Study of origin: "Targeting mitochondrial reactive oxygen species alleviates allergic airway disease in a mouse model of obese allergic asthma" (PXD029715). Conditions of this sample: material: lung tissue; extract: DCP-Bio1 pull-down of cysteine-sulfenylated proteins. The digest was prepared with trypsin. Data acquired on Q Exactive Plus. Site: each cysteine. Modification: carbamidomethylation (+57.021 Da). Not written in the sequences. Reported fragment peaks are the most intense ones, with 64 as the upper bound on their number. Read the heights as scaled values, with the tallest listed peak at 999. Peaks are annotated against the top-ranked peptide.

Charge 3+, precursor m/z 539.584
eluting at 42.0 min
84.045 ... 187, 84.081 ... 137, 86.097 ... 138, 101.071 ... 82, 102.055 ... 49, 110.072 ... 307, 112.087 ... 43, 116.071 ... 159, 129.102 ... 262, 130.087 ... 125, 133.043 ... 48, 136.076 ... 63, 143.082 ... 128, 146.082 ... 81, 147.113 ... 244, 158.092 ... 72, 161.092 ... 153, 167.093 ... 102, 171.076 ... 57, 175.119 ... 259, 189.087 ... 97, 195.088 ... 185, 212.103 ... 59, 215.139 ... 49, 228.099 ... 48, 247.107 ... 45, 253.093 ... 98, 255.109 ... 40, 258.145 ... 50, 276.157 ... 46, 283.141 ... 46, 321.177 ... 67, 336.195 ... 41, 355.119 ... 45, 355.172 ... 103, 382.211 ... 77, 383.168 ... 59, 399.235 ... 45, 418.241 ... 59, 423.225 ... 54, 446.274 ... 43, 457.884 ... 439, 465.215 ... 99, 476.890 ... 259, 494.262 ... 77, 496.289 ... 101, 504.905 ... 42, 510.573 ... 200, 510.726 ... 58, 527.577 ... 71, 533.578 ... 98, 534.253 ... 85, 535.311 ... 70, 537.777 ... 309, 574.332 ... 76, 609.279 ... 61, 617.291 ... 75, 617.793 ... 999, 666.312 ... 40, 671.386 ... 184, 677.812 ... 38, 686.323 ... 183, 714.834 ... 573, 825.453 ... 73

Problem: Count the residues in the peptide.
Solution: 15 residues in total.

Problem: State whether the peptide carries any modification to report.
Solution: No, none to report.

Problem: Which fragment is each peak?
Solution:
y1	175.119
y4	418.241
y6	574.332
y7	671.386
y7^2	336.195
y9^2	494.262
y10^2	537.777
y11^2	617.793
y12^2	686.323
y12^3	457.884
y13^2	714.834
y13^3	476.890
y14^3	510.573
b2	189.087
b4	383.168
y1-NH3	158.092
y11-NH3^2	609.279
y12-NH3^2	677.812
b2-H2O	171.076
b3-H2O	228.099
a2	161.092
a4	355.172
prec-H2O^3	533.578
internal GH-CO	167.093
internal GH	195.088
internal GHC	355.119
Imm-H	110.072
Imm-R-NH3	112.087
Imm-C(cam)	133.043

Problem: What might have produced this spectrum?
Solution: STGHCSCRPGVSGVR
Conf.: 0.99